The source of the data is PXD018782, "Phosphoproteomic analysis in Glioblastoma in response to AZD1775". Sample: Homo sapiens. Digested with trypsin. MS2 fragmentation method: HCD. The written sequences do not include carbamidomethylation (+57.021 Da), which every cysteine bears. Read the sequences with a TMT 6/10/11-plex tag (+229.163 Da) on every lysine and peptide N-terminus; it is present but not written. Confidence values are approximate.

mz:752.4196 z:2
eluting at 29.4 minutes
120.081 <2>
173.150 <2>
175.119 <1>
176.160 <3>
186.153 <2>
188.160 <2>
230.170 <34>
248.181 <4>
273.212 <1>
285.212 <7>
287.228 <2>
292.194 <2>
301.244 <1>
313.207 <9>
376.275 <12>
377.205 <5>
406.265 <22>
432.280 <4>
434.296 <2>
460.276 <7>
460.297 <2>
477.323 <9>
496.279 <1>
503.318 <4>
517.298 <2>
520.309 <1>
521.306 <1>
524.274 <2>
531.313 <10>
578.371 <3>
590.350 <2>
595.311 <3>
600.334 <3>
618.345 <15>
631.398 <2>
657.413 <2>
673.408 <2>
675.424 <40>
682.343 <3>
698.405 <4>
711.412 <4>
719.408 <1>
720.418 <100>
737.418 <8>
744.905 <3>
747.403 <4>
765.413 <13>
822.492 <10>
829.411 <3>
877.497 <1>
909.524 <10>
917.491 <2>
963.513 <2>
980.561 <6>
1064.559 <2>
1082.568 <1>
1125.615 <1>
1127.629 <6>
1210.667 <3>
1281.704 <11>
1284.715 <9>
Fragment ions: 376.275 = y1, 377.205 = b1, 524.274 = b2, 595.311 = b3, 682.343 = b4, 460.276 = b2-CH4SO, 531.313 = b3-CH4SO, 618.345 = b4-CH4SO, 496.279 = a2, 120.081 = immonium F, 230.170 = whole tag
Suggested sequence: M[Oxidation]FASWLFK (90%)
Elemental formula: C68[13C]8H112N12[15N]2O15S; Calculated monoisotopic mass: 1502.8361 Da; Mass error: -7.6 ppm; Backbone bonds with an ion: 5 of 7; Protein: Ral GTPase-activating protein subunit alpha-2 (RALGAPA2, Q2PPJ7); Stretches of unproven order: W5-F7